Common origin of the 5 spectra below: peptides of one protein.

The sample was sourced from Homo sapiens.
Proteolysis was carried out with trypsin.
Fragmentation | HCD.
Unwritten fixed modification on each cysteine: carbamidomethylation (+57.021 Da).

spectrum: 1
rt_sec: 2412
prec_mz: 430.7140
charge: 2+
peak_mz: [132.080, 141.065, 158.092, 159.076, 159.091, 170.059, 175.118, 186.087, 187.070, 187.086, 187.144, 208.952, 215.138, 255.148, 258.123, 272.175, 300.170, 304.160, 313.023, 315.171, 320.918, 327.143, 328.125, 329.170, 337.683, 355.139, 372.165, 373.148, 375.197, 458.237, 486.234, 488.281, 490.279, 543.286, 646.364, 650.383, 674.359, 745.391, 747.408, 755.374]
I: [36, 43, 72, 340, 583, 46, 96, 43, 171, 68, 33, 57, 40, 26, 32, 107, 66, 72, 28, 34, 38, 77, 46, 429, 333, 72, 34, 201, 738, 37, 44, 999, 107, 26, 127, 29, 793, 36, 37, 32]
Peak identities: 175.118 -> y1+ +R | 304.160 -> y2+ +E | 375.197 -> y3+ +A | 488.281 -> y4+ +L | 674.359 -> y5+ +W | 337.683 -> y5++ | 745.391 -> y6+ +A | 187.070 -> b2+ +N(+0.98)A | 373.148 -> b3+ +W | 486.234 -> b4+ +L | 158.092 -> y1-NH3+ | 329.170 -> y5-NH3++ | 355.139 -> b3-H2O+ | 159.076 -> a2+ | 458.237 -> a4+ | 258.123 -> internal AW | 272.175 -> internal WL-CO | 300.170 -> internal WL | 159.091 -> imm W
Peptide: N(+0.98)AWLAER (secure, 99%)

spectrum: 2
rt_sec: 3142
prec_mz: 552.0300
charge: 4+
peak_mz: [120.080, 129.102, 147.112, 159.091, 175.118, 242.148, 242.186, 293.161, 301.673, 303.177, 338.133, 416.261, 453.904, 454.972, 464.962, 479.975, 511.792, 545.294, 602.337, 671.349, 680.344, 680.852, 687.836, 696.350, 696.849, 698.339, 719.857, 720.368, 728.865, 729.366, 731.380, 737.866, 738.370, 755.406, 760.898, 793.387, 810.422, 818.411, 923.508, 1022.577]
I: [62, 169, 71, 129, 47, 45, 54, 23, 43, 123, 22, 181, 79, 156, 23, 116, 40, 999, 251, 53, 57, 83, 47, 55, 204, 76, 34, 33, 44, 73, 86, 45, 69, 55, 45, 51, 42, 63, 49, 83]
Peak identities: 175.118 -> y1+ +R | 303.177 -> y2+ +Q | 416.261 -> y3+ +L | 602.337 -> y4+ +W | 301.673 -> y4++ | 731.380 -> y5+ +E | 818.411 -> y6+ +S | 698.339 -> y11++ | 242.148 -> b2+ +LQ | 810.422 -> b6+ | 923.508 -> b7+ +L | 1022.577 -> b8+ +V | 511.792 -> b8++ | 737.866 -> b12++ | 293.161 -> y4-NH3++ | 793.387 -> b6-NH3+ | 728.865 -> b12-H2O++ | 338.133 -> internal SYS | 159.091 -> imm W | 729.366 -> b12-H2O++ isotope | 738.370 -> b12++ isotope
Peptide: LQERPWLVDSYSEWLQR (secure, 99%)

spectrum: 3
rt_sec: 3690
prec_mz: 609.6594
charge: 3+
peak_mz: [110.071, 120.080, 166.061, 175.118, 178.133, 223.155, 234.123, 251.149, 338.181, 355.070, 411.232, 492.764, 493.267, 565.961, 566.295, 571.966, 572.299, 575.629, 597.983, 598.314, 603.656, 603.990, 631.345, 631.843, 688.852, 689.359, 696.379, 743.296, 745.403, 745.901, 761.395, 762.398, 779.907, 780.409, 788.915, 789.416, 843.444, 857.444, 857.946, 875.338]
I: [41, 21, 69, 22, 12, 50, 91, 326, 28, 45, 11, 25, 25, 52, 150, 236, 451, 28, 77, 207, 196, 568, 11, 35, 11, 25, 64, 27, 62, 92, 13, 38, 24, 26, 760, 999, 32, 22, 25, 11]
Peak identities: 175.118 -> y1+ +R | 696.379 -> y6+ | 843.444 -> y7+ +F | 631.345 -> y10++ +RVY | 688.852 -> y11++ +D | 745.403 -> y12++ +L | 788.915 -> y13++ +S | 857.444 -> y14++ +H | 571.966 -> y14+++ | 251.149 -> b2+ +LH | 338.181 -> b3+ +S | 566.295 -> b5+ +LD | 411.232 -> b7++ +RV | 492.764 -> b8++ +Y | 779.907 -> y13-H2O++ | 780.409 -> y13-NH3++ | 223.155 -> a2+ | 603.656 -> precursor-H2O+++ | 603.990 -> precursor-NH3+++ | 110.071 -> imm H | 120.080 -> imm F | 493.267 -> b8++ isotope | 572.299 -> y14+++ isotope | 745.901 -> y12++ isotope | 789.416 -> y13++ isotope | 857.946 -> y14++ isotope
Peptide: LHSLDRVYFGGFFIR (secure, 99%)

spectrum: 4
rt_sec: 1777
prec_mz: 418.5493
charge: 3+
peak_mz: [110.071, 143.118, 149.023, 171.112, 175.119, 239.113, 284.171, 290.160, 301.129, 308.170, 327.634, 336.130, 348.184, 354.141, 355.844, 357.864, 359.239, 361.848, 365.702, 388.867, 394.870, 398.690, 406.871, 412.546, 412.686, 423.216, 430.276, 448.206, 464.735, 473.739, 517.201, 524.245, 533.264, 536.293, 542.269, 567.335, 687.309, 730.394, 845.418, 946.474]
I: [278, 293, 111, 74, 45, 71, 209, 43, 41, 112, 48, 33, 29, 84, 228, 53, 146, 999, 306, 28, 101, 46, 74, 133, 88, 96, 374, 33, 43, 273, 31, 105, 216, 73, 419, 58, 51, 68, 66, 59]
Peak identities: 175.119 -> y1+ +R | 359.239 -> y3+ +AL | 430.276 -> y4+ +A | 567.335 -> y5+ +H | 284.171 -> y5++ | 730.394 -> y6+ +Y | 365.702 -> y6++ | 845.418 -> y7+ +N(+0.98) | 423.216 -> y7++ | 946.474 -> y8+ +T | 473.739 -> y8++ | 542.269 -> y9++ +H | 361.848 -> y9+++ | 394.870 -> y10+++ +V | 171.112 -> b2+ +AV | 308.170 -> b3+ +H | 524.245 -> b5+ +TN(+0.98) | 687.309 -> b6+ +Y | 412.686 -> b7++ +H | 448.206 -> b8++ +A | 464.735 -> y8-H2O++ | 533.264 -> y9-H2O++ | 290.160 -> b3-H2O+ | 143.118 -> a2+ | 412.546 -> precursor-H2O+++ | 239.113 -> internal HT | 301.129 -> internal YH | 336.130 -> internal HTN(+0.98)-H2O | 354.141 -> internal HTN(+0.98) | 517.201 -> internal HTN(+0.98)Y | 110.071 -> imm H
Peptide: AVHTN(+0.98)YHAALR (secure, 99%)

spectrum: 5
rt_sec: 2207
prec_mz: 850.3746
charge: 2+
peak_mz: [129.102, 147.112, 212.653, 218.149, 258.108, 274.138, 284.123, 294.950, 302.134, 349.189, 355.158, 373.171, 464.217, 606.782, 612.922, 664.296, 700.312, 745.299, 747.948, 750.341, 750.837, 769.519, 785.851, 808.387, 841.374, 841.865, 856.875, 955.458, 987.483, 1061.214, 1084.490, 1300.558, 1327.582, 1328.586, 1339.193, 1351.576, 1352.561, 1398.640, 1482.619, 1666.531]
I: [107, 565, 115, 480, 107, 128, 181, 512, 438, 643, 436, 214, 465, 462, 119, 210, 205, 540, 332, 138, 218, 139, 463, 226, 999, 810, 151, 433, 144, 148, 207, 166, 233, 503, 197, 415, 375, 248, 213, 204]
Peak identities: 147.112 -> y1+ +K | 218.149 -> y2+ +A | 349.189 -> y3+ +M | 464.217 -> y4+ +D | 808.387 -> y7+ +SKE | 955.458 -> y8+ +F | 1084.490 -> y9+ +E | 606.782 -> y10++ +Q | 1327.582 -> y11+ +D | 664.296 -> y11++ | 1398.640 -> y12+ +A | 750.341 -> y13++ +T | 785.851 -> y14++ +A | 302.134 -> b3+ +(+42.01)-SAT | 373.171 -> b4+ +A | 745.299 -> b7+ +DQE | 1351.576 -> b12+ | 1482.619 -> b13+ +M | 129.102 -> y1-H2O+ | 284.123 -> b3-H2O+ | 355.158 -> b4-H2O+ | 274.138 -> a3+ | 841.374 -> precursor-H2O++ | 841.865 -> precursor-NH3++ | 258.108 -> internal QE | 750.837 -> y13++ isotope
Peptide: (+42.01)-SATADQEFSKEDMAK (secure, 99%)

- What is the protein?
  4'-phosphopantetheine phosphatase (PANK4, Q9NVE7).

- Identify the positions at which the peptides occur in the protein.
  SATADQEFSKEDMAK (279-293), LHSLDRVYFGGFFIR (313-327), LQERPWLVDSYSEWLQR (593-609), AVHTNYHAALR (729-739), NAWLAER (750-756).

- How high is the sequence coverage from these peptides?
  Covered residues: 65/773 (8%).